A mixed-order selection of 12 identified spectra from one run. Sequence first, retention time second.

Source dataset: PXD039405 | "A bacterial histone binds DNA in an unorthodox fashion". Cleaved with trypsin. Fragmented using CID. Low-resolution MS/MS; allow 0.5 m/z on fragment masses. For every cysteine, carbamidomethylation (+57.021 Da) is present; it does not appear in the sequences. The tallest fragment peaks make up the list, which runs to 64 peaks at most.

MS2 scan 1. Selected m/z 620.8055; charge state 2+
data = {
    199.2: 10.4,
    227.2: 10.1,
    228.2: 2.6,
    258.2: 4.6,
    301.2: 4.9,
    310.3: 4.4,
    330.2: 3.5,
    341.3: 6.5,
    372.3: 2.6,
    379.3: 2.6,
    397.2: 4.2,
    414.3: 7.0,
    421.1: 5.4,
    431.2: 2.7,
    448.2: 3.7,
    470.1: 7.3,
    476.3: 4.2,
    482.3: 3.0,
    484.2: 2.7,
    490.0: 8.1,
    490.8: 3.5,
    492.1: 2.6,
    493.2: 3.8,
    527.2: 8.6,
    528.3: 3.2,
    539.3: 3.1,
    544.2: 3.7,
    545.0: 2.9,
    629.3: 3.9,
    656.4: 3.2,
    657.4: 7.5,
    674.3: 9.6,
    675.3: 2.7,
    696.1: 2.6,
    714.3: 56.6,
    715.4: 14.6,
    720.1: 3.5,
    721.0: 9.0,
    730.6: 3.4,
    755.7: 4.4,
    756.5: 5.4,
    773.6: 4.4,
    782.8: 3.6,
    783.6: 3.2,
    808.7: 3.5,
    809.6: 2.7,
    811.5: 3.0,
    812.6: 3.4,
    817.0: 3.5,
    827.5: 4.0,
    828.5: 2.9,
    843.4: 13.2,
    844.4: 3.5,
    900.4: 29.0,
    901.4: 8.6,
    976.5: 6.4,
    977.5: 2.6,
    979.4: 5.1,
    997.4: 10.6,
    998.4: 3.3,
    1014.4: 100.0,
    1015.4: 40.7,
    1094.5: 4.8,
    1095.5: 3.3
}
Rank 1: IINGEFPCYK (99%)
Peak identities: 1014.4 [y8]; 714.3 [y5]; 1015.4 [y8 13C]; 900.4 [y7]; 715.4 [y5 13C]; 843.4 [y6]; 997.4 [y8-NH3]; 199.2 [a2]; 227.2 [b2]; 674.3 [b6]; 527.2 [b5]; 901.4 [y7 13C]; 657.4 [b6-NH3]; 470.1 [y3]; 341.3 [b3]; 1094.5 [b9]; 310.3 [y2]; 844.4 [y6 13C]; 998.4 [y8-NH3 13C]; 1095.5 [b9 13C]; 528.3 [b5 13C]; 656.4 [b6-H2O]; 675.3 [b6 13C]
tR = 85.9 min

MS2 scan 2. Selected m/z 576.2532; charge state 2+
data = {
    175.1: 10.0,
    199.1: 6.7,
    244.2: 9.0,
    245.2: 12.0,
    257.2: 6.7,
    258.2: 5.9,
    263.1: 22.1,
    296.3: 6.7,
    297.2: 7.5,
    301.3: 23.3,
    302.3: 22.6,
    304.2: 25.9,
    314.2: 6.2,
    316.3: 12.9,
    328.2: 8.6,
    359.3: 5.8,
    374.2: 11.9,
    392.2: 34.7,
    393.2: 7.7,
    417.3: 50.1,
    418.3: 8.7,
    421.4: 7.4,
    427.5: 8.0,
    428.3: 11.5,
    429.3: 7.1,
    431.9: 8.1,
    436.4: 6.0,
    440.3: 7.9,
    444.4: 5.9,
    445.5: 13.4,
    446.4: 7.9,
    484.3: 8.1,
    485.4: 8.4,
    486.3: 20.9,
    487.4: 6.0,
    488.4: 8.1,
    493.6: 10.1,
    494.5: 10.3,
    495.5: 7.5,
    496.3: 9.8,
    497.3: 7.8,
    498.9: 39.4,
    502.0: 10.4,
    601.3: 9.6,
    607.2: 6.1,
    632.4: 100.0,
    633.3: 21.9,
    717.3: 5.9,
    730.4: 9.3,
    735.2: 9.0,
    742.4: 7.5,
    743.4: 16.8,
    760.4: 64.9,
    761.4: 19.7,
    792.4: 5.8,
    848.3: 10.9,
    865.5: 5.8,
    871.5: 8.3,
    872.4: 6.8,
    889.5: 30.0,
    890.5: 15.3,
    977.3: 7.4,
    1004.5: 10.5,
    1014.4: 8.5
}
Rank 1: M(+15.99)DEQSQIER (99%)
Peak identities: 632.4 [y5]; 760.4 [y6]; 417.3 [y3]; 392.2 [b3]; 889.5 [y7]; 304.2 [y2]; 263.1 [b2]; 633.3 [y5 13C]; 761.4 [y6 13C]; 743.4 [y6-NH3]; 890.5 [y7 13C]; 445.5 [y7++]; 245.2 [b2-H2O]; 374.2 [b3-H2O]; 848.3 [b7]; 1004.5 [y8]; 175.1 [y1]; 418.3 [y3 13C]; 871.5 [y7-H2O]; 393.2 [b3 13C]; 742.4 [y6-H2O]; 977.3 [b8]; 607.2 [b5]; 717.3 [b6-H2O]
tR = 33.8 min

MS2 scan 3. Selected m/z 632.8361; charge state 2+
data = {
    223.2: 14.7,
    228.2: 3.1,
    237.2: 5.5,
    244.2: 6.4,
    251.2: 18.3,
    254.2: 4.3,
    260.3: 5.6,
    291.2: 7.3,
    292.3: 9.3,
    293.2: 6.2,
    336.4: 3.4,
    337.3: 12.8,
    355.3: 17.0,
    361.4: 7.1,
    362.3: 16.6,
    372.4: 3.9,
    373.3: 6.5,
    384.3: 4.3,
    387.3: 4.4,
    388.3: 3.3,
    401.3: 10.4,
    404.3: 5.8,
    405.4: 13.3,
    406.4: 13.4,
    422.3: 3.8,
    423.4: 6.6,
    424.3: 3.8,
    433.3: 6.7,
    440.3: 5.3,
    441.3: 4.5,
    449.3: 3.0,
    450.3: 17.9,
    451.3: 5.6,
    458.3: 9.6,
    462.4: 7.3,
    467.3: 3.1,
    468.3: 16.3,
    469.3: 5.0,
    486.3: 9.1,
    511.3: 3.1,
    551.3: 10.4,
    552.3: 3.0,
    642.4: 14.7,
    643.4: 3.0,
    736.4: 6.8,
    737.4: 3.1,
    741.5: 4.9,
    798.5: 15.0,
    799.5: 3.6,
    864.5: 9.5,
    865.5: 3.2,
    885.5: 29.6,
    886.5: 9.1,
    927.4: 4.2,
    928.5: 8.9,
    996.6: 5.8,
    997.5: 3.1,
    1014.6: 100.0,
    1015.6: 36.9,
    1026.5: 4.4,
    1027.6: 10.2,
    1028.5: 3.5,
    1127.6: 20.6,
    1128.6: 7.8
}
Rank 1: HIESGVIQPER (99%)
Peak identities: 1014.6 [y9]; 1015.6 [y9 13C]; 885.5 [y8]; 1127.6 [y10]; 251.2 [b2]; 362.3 [b3-H2O or y6-H2O++]; 798.5 [y7]; 642.4 [y5]; 223.2 [a2]; 401.3 [y3]; 864.5 [b8]; 886.5 [y8 13C]; 1128.6 [y10 13C]; 736.4 [b7]; 996.6 [y9-H2O]; 741.5 [y6]; 384.3 [y3-NH3]; 799.5 [y7 13C]; 865.5 [b8 13C]; 511.3 [y4-H2O]; 737.4 [b7 13C]; 467.3 [b4]; 449.3 [b4-H2O]; 643.4 [y5 13C]
tR = 44.3 min

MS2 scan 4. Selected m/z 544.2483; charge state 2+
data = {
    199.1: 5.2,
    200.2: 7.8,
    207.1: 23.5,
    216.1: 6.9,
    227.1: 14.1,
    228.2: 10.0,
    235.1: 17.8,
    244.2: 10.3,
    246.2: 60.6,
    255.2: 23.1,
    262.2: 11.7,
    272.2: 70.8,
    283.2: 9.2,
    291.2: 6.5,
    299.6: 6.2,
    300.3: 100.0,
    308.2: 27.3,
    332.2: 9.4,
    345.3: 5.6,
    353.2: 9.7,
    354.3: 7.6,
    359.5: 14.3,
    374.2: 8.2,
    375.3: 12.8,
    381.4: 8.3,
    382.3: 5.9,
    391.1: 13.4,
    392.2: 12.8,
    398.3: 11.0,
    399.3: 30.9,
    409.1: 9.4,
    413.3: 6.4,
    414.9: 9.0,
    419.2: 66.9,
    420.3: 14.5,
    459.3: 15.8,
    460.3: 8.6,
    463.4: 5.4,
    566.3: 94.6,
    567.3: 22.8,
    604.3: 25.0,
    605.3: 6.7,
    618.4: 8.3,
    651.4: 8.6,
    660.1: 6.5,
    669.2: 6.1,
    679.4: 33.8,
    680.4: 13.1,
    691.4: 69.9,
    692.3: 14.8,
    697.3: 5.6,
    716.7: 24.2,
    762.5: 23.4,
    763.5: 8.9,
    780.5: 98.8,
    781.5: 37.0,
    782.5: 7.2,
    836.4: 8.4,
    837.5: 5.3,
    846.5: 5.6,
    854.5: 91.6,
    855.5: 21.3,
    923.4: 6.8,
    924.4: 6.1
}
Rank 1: CM(+15.99)TLFSNAK (99%)
Peak identities: 780.5 [y7]; 566.3 [y5]; 419.2 [y4]; 781.5 [y7 13C]; 679.4 [y6]; 308.2 [b2]; 762.5 [y7-H2O]; 567.3 [y5 13C]; 420.3 [y4 13C]; 391.1 [b3-H2O]; 680.4 [y6 13C]; 409.1 [b3]; 332.2 [y3]; 763.5 [y7-H2O 13C]; 200.2 [y2-H2O]; 923.4 [b8-H2O]; 669.2 [b5]
tR = 54.5 min

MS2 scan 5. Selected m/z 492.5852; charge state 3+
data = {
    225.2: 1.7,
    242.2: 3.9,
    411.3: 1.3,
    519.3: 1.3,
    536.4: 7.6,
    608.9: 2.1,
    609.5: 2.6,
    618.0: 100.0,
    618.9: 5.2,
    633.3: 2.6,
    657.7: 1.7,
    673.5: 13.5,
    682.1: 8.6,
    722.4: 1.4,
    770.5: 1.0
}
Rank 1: IQYMGIHNTSVGR (99%)
Peak identities: 618.0 [y11++]; 682.1 [y12++]; 242.2 [b2]; 633.3 [y6]; 608.9 [y11-H2O++]; 519.3 [y5]
tR = 64.6 min

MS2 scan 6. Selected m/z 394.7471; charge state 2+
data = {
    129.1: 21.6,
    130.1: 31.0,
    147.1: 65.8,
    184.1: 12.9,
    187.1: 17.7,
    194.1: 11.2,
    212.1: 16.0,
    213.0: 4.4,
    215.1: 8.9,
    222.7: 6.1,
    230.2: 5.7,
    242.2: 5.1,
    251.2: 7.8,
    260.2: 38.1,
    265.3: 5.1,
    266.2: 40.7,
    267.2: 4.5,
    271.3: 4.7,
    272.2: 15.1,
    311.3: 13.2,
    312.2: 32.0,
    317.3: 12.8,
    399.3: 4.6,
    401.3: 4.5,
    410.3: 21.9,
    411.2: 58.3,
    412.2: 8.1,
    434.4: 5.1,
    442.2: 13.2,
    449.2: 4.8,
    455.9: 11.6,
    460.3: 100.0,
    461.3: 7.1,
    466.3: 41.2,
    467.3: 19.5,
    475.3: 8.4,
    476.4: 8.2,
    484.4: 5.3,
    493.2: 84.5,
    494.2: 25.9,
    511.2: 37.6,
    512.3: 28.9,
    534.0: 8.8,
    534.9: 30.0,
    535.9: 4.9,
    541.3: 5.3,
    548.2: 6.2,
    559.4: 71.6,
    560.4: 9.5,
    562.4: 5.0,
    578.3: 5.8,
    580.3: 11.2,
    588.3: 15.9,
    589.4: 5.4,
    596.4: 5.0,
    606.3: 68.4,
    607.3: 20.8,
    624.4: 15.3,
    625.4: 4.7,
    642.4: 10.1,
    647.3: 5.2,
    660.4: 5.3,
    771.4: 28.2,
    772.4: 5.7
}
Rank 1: QTVVTIK (99%)
Peak identities: 460.3 [y4]; 559.4 [y5]; 147.1 [y1]; 260.2 [y2]; 511.2 [b5-H2O]; 312.2 [b3-NH3]; 410.3 [b4-H2O]; 129.1 [y1-H2O]; 212.1 [b2-H2O]; 624.4 [b6-H2O]; 311.3 [b3-H2O]; 642.4 [b6]; 560.4 [y5 13C]; 461.3 [y4 13C]; 230.2 [b2]; 660.4 [y6]; 541.3 [y5-H2O]; 242.2 [y2-H2O]
tR = 44.5 min

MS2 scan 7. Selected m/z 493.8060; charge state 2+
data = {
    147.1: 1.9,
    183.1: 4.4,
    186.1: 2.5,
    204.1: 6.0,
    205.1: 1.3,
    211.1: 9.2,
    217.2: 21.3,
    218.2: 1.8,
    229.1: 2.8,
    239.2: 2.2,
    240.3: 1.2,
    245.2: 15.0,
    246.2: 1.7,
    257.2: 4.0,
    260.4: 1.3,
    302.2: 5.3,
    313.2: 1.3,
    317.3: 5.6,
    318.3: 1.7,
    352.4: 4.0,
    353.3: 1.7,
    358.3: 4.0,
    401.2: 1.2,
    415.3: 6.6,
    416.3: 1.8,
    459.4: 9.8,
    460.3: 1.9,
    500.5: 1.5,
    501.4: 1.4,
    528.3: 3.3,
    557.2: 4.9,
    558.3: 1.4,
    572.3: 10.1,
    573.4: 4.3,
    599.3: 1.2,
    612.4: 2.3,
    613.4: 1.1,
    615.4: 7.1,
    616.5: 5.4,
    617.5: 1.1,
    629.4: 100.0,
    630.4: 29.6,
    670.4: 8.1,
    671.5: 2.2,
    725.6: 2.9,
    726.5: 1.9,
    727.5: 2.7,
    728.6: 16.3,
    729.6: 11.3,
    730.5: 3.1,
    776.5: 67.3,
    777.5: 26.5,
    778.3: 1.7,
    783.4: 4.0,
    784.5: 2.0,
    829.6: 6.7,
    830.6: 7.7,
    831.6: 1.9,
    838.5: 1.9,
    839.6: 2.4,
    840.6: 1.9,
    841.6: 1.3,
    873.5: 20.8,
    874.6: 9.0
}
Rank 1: IPFGIAAIGK (99%)
Peak identities: 629.4 [y7]; 776.5 [y8]; 630.4 [y7 13C]; 777.5 [y8 13C]; 873.5 [y9]; 572.3 [y6]; 459.4 [y5]; 211.1 [b2]; 874.6 [y9 13C]; 670.4 [b7]; 415.3 [b4]; 204.1 [y2]; 317.3 [y3]; 183.1 [a2]; 573.4 [y6 13C]; 358.3 [b3]; 783.4 [b8]; 528.3 [b5]; 186.1 [y2-H2O]; 612.4 [y7-NH3]; 671.5 [b7 13C]; 784.5 [b8 13C]; 460.3 [y5 13C]; 416.3 [b4 13C]; 613.4 [y7-NH3 13C]
tR = 110.7 min

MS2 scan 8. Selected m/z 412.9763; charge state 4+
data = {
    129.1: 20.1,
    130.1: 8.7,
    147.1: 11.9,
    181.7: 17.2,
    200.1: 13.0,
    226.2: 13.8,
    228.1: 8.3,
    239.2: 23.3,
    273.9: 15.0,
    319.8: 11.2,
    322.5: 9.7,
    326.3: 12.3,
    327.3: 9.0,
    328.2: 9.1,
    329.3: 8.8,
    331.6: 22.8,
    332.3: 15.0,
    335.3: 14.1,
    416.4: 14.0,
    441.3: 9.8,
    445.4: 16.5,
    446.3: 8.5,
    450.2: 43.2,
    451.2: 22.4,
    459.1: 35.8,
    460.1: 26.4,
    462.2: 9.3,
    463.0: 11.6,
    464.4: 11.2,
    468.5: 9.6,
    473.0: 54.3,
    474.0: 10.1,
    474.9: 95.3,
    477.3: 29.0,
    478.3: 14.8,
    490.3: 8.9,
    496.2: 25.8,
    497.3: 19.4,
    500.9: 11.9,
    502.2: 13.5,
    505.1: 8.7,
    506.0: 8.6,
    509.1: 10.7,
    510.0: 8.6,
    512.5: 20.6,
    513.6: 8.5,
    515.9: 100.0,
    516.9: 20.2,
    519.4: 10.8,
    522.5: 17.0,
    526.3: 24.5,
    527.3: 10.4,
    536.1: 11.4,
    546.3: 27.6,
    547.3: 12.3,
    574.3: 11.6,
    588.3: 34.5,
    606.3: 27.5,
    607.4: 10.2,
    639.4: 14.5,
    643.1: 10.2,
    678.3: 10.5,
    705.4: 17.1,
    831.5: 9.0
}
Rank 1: NLHHMVVIVEDSKK (99%)
Peak identities: 474.9 [y12+++]; 473.0 [b8++]; 450.2 [y8-H2O++]; 459.1 [b12+++ or y8++]; 588.3 [y5-H2O]; 477.3 [y4]; 606.3 [y5]; 705.4 [y6]; 522.5 [b9++]; 416.4 [b7++]; 502.2 [b4]; 200.1 [a2]; 147.1 [y1]; 574.3 [y10++]; 509.1 [y9++]; 607.4 [y5 13C]; 643.1 [y11++]; 831.5 [b7]; 228.1 [b2]
tR = 54.7 min

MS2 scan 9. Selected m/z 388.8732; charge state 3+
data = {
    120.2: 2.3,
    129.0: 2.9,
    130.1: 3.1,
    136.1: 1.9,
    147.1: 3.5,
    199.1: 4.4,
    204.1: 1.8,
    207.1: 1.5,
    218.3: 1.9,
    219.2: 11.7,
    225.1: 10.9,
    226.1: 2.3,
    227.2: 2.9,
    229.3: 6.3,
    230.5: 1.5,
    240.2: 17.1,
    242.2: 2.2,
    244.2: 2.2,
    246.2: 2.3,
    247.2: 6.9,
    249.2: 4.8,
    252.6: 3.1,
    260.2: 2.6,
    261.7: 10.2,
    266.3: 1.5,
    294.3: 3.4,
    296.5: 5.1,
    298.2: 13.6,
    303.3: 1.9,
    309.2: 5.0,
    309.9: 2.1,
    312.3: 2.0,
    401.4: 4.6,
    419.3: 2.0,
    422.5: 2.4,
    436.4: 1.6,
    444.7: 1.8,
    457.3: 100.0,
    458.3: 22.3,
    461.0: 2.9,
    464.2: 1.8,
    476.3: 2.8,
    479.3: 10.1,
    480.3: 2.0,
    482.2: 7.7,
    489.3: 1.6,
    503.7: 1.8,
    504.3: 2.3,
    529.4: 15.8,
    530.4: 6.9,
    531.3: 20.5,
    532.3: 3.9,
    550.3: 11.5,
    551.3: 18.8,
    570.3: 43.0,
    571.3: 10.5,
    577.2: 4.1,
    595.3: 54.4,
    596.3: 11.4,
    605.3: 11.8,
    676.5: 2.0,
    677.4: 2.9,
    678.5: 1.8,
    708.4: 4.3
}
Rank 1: SAHDALIYFK (99%)
Peak identities: 457.3 [y3]; 595.3 [b6]; 570.3 [y4]; 458.3 [y3 13C]; 298.2 [b6++]; 596.3 [b6 13C]; 571.3 [y4 13C]; 482.2 [b5]; 708.4 [b7]; 147.1 [y1]; 294.3 [y2]; 130.1 [y1-NH3]; 120.2 [F immonium]
tR = 79.6 min

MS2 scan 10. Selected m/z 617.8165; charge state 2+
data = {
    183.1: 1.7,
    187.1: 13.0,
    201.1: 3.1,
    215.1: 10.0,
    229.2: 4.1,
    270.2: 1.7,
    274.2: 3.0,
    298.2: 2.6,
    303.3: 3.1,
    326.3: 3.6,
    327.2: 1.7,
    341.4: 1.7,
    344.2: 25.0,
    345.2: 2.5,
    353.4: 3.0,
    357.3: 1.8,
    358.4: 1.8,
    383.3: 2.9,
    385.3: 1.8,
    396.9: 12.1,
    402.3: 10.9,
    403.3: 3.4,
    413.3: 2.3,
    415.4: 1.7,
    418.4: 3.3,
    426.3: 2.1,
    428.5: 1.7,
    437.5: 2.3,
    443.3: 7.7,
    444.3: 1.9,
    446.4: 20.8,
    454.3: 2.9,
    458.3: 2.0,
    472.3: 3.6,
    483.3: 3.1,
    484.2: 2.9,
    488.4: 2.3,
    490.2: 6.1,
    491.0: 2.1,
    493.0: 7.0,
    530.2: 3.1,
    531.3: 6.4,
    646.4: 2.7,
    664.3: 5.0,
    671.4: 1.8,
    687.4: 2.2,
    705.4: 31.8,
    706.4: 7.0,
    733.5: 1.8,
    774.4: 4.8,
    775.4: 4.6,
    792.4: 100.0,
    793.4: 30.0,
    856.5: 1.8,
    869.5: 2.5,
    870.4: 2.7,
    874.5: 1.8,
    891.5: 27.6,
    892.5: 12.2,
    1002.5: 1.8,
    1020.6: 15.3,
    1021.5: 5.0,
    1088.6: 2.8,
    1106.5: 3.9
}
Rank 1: DVEVSSSEVRK (99%)
Peak identities: 792.4 [y7]; 705.4 [y6]; 793.4 [y7 13C]; 891.5 [y8]; 344.2 [b3]; 446.4 [y8++]; 1020.6 [y9]; 187.1 [a2]; 892.5 [y8 13C]; 396.9 [y7++]; 402.3 [y3]; 215.1 [b2]; 443.3 [b4]; 706.4 [y6 13C]; 531.3 [y4]; 1021.5 [y9 13C]; 774.4 [y7-H2O]; 403.3 [y3 13C]; 303.3 [y2]; 530.2 [b5]; 353.4 [y6++]; 1088.6 [b10]; 687.4 [y6-H2O]; 444.3 [b4 13C]
tR = 39.0 min

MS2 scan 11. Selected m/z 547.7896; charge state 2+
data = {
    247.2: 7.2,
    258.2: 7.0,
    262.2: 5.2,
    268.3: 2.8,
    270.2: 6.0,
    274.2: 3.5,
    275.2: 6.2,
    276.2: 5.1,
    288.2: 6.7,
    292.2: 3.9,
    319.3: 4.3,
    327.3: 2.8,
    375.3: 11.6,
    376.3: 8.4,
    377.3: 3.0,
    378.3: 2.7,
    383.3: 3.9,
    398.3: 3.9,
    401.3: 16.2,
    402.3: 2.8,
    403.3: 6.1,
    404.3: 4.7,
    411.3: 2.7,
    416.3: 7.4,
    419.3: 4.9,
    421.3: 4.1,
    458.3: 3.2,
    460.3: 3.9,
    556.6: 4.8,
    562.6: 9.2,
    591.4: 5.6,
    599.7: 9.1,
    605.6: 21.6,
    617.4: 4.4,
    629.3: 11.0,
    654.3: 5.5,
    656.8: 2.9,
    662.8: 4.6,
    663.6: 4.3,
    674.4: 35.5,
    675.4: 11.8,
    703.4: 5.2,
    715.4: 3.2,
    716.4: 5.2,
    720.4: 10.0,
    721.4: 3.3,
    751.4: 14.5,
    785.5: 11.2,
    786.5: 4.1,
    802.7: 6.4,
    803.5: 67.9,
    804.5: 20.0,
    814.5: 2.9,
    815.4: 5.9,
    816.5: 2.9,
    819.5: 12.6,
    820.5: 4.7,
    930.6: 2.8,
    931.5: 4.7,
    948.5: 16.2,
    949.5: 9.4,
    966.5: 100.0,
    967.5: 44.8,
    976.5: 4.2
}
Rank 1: KYEGLEVEK (99%)
Peak identities: 966.5 [y8]; 803.5 [y7]; 967.5 [y8 13C]; 674.4 [y6]; 804.5 [y7 13C]; 948.5 [b8]; 819.5 [b7]; 675.4 [y6 13C]; 375.3 [y3]; 785.5 [y7-H2O]; 720.4 [b6]; 258.2 [y2-H2O]; 275.2 [b2-NH3]; 403.3 [b3-H2O]; 591.4 [b5]; 703.4 [b6-NH3]; 276.2 [y2]; 820.5 [b7 13C]; 931.5 [b8-NH3]; 617.4 [y5]; 421.3 [b3]; 292.2 [b2]; 460.3 [b4-H2O]; 274.2 [b2-H2O]; 721.4 [b6 13C]; 930.6 [b8-H2O]
tR = 43.0 min

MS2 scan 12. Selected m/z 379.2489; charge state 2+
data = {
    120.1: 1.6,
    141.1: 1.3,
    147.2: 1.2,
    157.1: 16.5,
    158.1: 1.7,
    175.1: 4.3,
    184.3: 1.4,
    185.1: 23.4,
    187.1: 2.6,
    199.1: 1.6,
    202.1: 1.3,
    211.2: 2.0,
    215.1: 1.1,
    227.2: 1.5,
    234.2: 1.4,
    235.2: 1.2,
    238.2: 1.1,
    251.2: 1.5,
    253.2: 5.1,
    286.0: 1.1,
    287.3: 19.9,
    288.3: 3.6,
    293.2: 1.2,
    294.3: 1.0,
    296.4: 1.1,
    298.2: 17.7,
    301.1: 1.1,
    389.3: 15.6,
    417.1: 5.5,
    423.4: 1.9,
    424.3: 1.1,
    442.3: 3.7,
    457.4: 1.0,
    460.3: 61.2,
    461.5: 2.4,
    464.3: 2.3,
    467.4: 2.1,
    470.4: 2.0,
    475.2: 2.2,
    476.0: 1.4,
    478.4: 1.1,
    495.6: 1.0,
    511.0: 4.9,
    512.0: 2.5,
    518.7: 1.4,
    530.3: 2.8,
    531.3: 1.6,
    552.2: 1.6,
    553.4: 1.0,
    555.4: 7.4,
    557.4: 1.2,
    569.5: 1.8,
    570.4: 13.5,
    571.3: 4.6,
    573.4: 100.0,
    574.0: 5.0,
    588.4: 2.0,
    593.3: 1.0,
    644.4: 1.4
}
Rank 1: ALIATIR (98%)
Peak identities: 573.4 [y5]; 460.3 [y4]; 185.1 [b2]; 287.3 [y5++]; 298.2 [b3]; 157.1 [a2 or y1-H2O]; 389.3 [y3]; 555.4 [y5-H2O]; 175.1 [y1]
tR = 67.8 min